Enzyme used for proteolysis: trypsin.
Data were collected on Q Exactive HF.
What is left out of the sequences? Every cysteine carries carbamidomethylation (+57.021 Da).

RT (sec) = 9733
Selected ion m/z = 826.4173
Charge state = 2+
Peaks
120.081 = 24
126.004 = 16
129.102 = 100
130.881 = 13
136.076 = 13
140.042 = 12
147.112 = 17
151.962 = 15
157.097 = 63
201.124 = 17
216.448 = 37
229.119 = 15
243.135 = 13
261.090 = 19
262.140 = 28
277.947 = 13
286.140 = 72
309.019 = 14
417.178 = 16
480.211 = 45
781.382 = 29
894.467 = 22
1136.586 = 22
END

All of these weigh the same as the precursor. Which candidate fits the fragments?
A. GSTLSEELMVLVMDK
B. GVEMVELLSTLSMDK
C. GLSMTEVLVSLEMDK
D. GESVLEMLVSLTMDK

The answer is B, GVEMVELLSTLSMDK. Matched fragment ions of the b and y series: 2 for A, 9 for B, 2 for C and 2 for D.

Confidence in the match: 0.99
Peak labels: 129.102 a2; 147.112 y1; 157.097 b2; 201.124 internal-LS; 229.119 internal-VE; 243.135 internal-EL; 261.090 internal-EM; 262.140 y2; 286.140 b3; 417.178 b4; 480.211 y4; 781.382 y7; 894.467 y8; 1136.586 y10